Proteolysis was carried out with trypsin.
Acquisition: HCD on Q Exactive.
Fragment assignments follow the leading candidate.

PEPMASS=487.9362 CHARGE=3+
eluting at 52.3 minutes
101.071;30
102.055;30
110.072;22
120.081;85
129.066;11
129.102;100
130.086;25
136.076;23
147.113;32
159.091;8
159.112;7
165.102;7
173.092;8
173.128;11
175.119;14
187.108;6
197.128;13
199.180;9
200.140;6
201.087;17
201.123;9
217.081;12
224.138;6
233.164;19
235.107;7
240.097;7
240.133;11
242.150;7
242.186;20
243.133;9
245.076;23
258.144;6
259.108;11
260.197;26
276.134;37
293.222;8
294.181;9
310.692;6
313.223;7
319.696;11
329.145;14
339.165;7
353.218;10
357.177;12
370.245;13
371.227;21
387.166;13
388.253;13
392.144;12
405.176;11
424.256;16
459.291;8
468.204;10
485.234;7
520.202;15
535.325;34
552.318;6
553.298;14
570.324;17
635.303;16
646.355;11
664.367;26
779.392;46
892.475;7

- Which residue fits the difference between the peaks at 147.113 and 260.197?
  The match is leucine or isoleucine (L/I): gap 113.084, residue mass 113.084.

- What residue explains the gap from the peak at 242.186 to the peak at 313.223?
  For a gap of 71.037, the match is alanine (A), with residue mass 71.037.

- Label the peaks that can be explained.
  101.071 [imm Q] | 102.055 [imm E] | 120.081 [imm F] | 129.102 [y1-H2O] | 130.086 [y1-NH3] | 147.113 [y1] | 242.186 [b2] | 260.197 [y2] | 313.223 [b3] | 329.145 [internal AEQ] | 357.177 [internal QLD] | 370.245 [y3-H2O] | 371.227 [y3-NH3] | 387.166 [internal EFQ-H2O] | 388.253 [y3] | 392.144 [internal DEF] | 405.176 [internal EFQ] | 424.256 [b4-H2O] | 520.202 [internal DEFQ] | 535.325 [y4] | 552.318 [b5-H2O] | 553.298 [b5-NH3] | 570.324 [b5] | 646.355 [y5-H2O] | 664.367 [y5] | 779.392 [y6] | 892.475 [y7]

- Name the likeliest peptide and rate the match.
  LKAEQLDEFQIK, probability 99%

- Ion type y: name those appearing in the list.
  y1, y2, y3, y4, y5, y6 and y7.

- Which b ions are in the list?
  b2, b3 and b5.

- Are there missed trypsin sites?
  Count: 1. Location: after K2.

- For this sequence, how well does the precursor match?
  Calculated m/z 487.9364 implies an error of -0.5 ppm.